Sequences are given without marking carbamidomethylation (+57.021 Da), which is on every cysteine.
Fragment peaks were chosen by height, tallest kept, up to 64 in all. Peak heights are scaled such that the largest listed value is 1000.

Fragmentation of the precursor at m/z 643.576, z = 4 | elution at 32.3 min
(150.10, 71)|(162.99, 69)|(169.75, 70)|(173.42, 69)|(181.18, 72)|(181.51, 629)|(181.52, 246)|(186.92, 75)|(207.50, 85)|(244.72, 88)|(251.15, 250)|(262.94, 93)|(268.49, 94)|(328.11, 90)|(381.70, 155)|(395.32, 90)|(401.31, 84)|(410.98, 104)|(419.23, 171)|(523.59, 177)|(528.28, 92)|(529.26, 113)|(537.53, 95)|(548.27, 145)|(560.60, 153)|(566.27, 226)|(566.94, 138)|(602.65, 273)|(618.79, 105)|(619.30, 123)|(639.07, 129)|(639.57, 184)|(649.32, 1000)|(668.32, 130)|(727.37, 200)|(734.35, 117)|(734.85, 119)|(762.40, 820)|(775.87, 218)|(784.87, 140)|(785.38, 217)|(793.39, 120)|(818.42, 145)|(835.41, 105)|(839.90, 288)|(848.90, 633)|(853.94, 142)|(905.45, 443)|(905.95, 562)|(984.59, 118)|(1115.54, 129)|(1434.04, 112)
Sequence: LHHDLEEQIHTNTQLLTENSAK
How sure: 90%
Modifications: none
Calculated monoisotopic mass: 2570.2725 Da
Bonds covered: 10 of 21
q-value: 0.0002
Organism: Chlamydomonas reinhardtii
Order not fixed by the main ion series: L1-H2, H3-I9, H10-N12, N19-S20, A21-K22
Peak labels:
(150.10, 71) (unknown)|(162.99, 69) (unknown)|(169.75, 70) (unknown)|(173.42, 69) (unknown)|(181.18, 72) (unknown)|(181.51, 629) (unknown)|(181.52, 246) (unknown)|(186.92, 75) (unknown)|(207.50, 85) (unknown)|(244.72, 88) (unknown)|(251.15, 250) (b2)|(262.94, 93) (unknown)|(268.49, 94) (unknown)|(328.11, 90) (unknown)|(381.70, 155) (y7^2)|(395.32, 90) (unknown)|(401.31, 84) (unknown)|(410.98, 104) (unknown)|(419.23, 171) (y4)|(523.59, 177) (b13^3)|(528.28, 92) (unknown)|(529.26, 113) (unknown)|(537.53, 95) (unknown)|(548.27, 145) (y5)|(560.60, 153) (unknown)|(566.27, 226) (b14^3)|(566.94, 138) (unknown)|(602.65, 273) (unknown)|(618.79, 105) (unknown)|(619.30, 123) (unknown)|(639.07, 129) (precursor-H2O^4)|(639.57, 184) (unknown)|(649.32, 1000) (y6)|(668.32, 130) (b11-H2O^2)|(727.37, 200) (unknown)|(734.35, 117) (b12^2)|(734.85, 119) (b12^2 13C)|(762.40, 820) (y7)|(775.87, 218) (b13-H2O^2)|(784.87, 140) (b13^2)|(785.38, 217) (b20^3)|(793.39, 120) (unknown)|(818.42, 145) (unknown)|(835.41, 105) (unknown)|(839.90, 288) (b14-H2O^2)|(848.90, 633) (b14^2)|(853.94, 142) (unknown)|(905.45, 443) (b15^2)|(905.95, 562) (b15^2 13C)|(984.59, 118) (unknown)|(1115.54, 129) (b9)|(1434.04, 112) (unknown)

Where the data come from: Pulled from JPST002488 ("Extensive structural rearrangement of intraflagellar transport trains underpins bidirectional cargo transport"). The sample material stems from Chlamydomonas reinhardtii. Recorded for this sample: strain: CC-4422 (dhc1b-3, mt+); genotype: dhc1b-3 temperature-sensitive dynein-2 heavy chain mutant; material: cilia; treatment: 34 °C for 10 hours, in situ DSSO cross-linking; medium: Tris-acetate-phosphate (TAP); extract: DSSO cross-linked peptides, size exclusion chromatography fraction; fraction: SEC C4. Protein cleavage by trypsin. MS used: Orbitrap Eclipse.